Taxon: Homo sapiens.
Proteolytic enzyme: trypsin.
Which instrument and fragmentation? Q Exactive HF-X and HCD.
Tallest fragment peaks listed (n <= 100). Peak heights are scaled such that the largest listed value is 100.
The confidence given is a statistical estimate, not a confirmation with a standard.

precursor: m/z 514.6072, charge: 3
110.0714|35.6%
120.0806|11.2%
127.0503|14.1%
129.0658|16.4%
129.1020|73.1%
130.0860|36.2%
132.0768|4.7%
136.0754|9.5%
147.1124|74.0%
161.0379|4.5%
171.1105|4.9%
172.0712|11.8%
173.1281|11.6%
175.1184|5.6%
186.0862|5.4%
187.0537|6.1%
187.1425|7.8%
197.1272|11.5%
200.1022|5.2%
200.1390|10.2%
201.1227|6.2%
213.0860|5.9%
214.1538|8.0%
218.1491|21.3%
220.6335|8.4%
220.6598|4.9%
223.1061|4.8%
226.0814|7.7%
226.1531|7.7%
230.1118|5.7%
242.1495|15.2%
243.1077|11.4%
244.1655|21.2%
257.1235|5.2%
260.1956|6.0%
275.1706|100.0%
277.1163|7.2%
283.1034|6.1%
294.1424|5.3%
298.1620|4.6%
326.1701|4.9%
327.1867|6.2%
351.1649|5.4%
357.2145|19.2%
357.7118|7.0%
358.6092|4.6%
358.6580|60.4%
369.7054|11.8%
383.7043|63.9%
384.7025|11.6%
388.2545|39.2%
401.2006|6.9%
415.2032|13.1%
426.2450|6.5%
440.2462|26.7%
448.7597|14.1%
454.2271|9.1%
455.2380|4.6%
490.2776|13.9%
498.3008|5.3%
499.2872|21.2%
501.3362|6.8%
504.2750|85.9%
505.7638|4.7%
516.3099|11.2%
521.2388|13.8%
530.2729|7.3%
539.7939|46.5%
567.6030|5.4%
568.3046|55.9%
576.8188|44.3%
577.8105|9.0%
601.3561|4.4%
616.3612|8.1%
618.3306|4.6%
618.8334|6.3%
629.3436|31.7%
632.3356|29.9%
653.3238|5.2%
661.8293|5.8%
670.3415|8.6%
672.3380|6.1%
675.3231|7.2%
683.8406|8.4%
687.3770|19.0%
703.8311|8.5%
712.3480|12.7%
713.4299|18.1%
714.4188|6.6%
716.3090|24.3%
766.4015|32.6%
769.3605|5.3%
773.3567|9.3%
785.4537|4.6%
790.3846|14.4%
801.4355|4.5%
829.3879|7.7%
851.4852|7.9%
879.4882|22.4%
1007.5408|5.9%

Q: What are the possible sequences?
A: SYRHGDLPDIQIK 99%

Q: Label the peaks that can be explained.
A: 147.1124 = y1, 260.1956 = y2, 388.2545 = y3, 501.3362 = y4, 616.3612 = y5, 713.4299 = y6, 357.2145 = y6++, 568.3046 = y10++, 716.3090 = b6, 358.6580 = b6++, 829.3879 = b7, 415.2032 = b7++, 521.2388 = b9++, 129.1020 = y1-H2O, 130.0860 = y1-NH3, 223.1061 = a2, 326.1701 = internal-DLP, 454.2271 = internal-PDIQ, 110.0714 = Imm-H, 136.0754 = Imm-Y

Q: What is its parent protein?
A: DNA-dependent protein kinase catalytic subunit (PRKDC, P78527), residues 2774 to 2786.

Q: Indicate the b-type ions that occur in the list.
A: b6, b7 and b9.

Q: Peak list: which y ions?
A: y1, y2, y3, y4, y5, y6 and y10.